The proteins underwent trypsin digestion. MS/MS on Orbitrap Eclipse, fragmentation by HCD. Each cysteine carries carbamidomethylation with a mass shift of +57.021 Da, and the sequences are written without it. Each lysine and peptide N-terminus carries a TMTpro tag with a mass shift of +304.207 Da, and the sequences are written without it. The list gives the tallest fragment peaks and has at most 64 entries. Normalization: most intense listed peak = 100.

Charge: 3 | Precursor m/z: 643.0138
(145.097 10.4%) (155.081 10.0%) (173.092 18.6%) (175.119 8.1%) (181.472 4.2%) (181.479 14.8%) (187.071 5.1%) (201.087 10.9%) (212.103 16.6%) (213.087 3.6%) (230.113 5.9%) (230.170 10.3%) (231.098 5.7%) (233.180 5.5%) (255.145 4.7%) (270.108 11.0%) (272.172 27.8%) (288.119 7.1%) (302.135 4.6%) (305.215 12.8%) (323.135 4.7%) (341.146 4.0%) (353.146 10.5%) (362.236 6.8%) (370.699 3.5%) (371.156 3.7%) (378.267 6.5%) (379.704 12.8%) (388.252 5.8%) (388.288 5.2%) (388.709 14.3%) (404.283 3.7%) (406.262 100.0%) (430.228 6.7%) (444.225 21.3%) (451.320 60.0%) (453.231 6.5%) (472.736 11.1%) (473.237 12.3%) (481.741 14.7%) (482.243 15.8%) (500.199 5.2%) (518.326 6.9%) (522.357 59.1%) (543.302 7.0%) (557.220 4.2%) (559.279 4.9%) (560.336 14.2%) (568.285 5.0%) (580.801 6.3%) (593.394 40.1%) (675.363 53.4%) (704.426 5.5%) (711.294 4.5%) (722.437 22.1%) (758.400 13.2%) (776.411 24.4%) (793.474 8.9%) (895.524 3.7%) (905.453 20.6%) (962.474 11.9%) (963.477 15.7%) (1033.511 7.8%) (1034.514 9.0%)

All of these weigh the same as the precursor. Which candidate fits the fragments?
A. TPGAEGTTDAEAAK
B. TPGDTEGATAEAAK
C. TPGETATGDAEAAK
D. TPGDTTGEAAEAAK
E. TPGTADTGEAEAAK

Choice B, TPGDTEGATAEAAK.

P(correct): 99%
Fragment annotation: internal AT-CO (145.097), internal PG (155.081), internal AT (173.092), internal EG (187.071), internal AE (201.087), internal GAT-H2O (212.103), internal TE-H2O (213.087), internal GAT (230.113), internal TE (231.098), internal PGD (270.108), internal TEG (288.119), internal TAE (302.135), intact tag (305.215), internal PGDT (371.156), a1 (378.267), b1 (406.262), y1 (451.320), internal PGDTE (500.199), y2 (522.357), internal PGDTEG (557.220), b3 (560.336), y3 (593.394), b4 (675.363), y4-H2O (704.426), y4 (722.437), b5-H2O (758.400), b5 (776.411), y5 (793.474), b6 (905.453), b7 (962.474), b8 (1033.511), b8 iso1 (1034.514)